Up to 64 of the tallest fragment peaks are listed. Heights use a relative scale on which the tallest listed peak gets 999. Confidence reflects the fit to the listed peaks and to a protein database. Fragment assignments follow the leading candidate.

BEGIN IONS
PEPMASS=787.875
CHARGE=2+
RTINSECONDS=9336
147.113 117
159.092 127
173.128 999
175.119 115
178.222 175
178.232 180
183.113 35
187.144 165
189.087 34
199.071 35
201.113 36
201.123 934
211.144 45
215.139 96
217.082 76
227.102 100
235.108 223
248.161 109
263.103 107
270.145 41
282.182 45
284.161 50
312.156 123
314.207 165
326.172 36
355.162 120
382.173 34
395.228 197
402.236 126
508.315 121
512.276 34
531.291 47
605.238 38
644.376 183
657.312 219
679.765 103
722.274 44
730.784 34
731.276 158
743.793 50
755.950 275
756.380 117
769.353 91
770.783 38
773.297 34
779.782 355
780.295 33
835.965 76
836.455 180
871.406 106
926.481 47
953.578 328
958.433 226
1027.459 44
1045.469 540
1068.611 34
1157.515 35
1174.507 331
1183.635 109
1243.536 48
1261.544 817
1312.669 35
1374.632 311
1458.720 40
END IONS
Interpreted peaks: y1 147.113, y2 248.161, y3 395.228, y4 508.315, y5 657.312, y6 756.380, y7 871.406, y8 958.433, y9 1045.469, y10 1174.507, y11 1261.544, y12 1374.632, b2 201.123, b3 314.207, y9-H2O 1027.459, y11-H2O 1243.536, b2-H2O 183.113, b5-H2O 512.276, a2 173.128, int(SE-CO) 189.087, int(SE-H2O) 199.071, int(SE) 217.082
Call: SILSESSDVC[Methylthio]LFTK (confident)
PTMs: methylthio (MMTS) blocking on C10 | Monoisotopic mass: 1573.7368 Da | Cleavages seen: 12 of 13 | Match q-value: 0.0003 | Organism: Mus musculus | Specificity: one end was not made by the enzyme | Order taken from the database: S1-I2

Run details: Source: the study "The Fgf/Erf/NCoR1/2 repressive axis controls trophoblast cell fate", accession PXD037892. Source organism: Mus musculus. The sample: strain: TSGFP trophoblast stem cell line; material: trophoblast stem cells; genotype: Tbl1x-3xFlag overexpression; treatment: PD0325901; dose: 3 µM; extract: anti-FLAG co-immunoprecipitation of nuclear extract, on-bead digest; method: Orbitrap Fusion Lumos. Proteins were proteolysed with trypsin. Fragmented using HCD.